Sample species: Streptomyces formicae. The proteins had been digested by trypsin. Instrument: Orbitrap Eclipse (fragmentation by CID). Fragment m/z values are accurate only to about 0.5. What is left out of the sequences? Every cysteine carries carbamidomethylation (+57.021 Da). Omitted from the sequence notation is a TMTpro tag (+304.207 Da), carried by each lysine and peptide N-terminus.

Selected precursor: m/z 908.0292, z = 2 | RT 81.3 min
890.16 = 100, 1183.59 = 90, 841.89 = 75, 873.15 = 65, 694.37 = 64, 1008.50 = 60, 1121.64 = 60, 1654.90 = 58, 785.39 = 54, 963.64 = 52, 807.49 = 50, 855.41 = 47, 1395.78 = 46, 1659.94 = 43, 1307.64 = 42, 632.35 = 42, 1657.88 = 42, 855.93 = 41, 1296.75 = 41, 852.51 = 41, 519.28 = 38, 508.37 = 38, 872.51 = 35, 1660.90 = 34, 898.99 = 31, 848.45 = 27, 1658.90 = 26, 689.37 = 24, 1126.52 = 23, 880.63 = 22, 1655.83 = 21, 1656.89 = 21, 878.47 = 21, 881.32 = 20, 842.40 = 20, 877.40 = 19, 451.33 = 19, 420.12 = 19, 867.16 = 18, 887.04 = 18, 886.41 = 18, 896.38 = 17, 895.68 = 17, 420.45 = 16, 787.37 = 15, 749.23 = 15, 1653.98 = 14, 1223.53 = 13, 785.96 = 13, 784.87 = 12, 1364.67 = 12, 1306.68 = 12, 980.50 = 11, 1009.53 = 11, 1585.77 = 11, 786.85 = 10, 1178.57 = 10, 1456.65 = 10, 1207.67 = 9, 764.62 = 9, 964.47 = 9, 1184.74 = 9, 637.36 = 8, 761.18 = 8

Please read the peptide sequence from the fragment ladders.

Given a precursor m/z of 908.0292 and a charge of 2+, the neutral mass equals 1814.044 Da.

y series, read from the C-terminus, starting from water plus a proton (19.018):
y1 451.33: +432.31 = K(+304.21)
y2 508.37: +57.04 = G
y3 637.36: +128.99 = E
y4 694.37: +57.01 = G
y5 807.49: +113.12 = L/I
y? 963.64: +156.15 = a gap (could be R, or G + V, in either order)
y? 1126.52: +162.88 = Y
y? 1183.59: +57.07 = G
y? 1296.75: +113.16 = L/I
y? 1395.78: +99.03 = V
What is left from the last y ion to MH+: 419.27 = D with the terminal +304.21

b ladder, starting at 1.007 for a proton, read from the N-terminus:
b1 420.12: +419.11 = D with the terminal +304.21
b2 519.28: +99.16 = V
b3 632.35: +113.07 = L/I
b4 689.37: +57.02 = G
b5 852.51: +163.14 = Y
b? 1008.50: +155.99 = a gap (could be R, or G + V, in either order)
b? 1121.64: +113.14 = L/I
b? 1178.57: +56.93 = G
b? 1307.64: +129.07 = E
b? 1364.67: +57.03 = G
Last b ion to MH+ minus water: 432.37 = K(+304.21)

Combined: DVLGY<gap 155.99>LGEGK. These steps give only the mass of each gap. Leu and Ile weigh the same, so both are written L.

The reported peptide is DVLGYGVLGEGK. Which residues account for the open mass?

Gap 155.99 -> GV (156.090)
Calculated mass 1814.043 Da; observed 1814.044 Da.

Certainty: very strong
Fragment assignments: {"y9": 1183.59, "y4": 694.37, "b7": 1008.50, "b8": 1121.64, "y7": 963.64, "y5": 807.49, "y11": 1395.78, "b10": 1307.64, "b3": 632.35, "y10": 1296.75, "b5": 852.51, "b2": 519.28, "y2": 508.37, "parent-H2O^2": 898.99, "b4": 689.37, "y8": 1126.52, "y1": 451.33, "b1": 420.12, "b11": 1364.67, "a7": 980.50, "b7+i": 1009.53, "b9": 1178.57, "y7+i": 964.47, "y9+i": 1184.74, "y3": 637.36}